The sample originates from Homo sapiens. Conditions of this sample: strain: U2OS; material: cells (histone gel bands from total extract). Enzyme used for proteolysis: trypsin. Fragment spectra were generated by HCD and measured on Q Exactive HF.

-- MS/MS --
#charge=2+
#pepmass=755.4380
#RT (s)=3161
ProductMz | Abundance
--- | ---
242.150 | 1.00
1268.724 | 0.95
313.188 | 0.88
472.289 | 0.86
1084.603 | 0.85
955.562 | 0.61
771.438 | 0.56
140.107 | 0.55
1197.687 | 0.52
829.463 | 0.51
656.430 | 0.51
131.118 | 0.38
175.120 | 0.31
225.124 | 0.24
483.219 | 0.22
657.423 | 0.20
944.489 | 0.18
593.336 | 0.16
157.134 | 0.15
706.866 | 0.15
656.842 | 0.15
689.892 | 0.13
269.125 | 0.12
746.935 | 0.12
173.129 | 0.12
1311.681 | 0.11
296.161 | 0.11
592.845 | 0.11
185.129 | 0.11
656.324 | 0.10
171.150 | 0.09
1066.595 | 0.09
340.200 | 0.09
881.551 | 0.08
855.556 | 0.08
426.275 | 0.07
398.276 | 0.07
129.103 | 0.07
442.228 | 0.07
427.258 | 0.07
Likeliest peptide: LQALEK[Propionyl]DK[Propionyl]PSLR (prob. 0.90)
Theoretical neutral mass: 1508.8562 Da
Precursor error: +3.4 ppm
Intensity explained: 65%
Backbone bonds with an ion: 7 of 11
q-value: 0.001
Protein match: Ribonuclease inhibitor (RNH1, P13489)
Position in protein: 447-458
Precursor neutral mass: 1508.861 Da
Interpreted peaks:
mz,ion
157.13,AL-CO internal
175.12,y1
185.13,AL internal
225.12,b2-NH3
242.15,b2
296.16,b3-NH3
313.19,b3
398.28,a4
426.28,b4
427.26,LEK[Propionyl] internal
442.23,QALE internal
472.29,y4
689.89,y11-H2O²⁺
771.44,y6
955.56,y7
1066.60,y8-H2O
1084.60,y8
1197.69,y9
1268.72,y10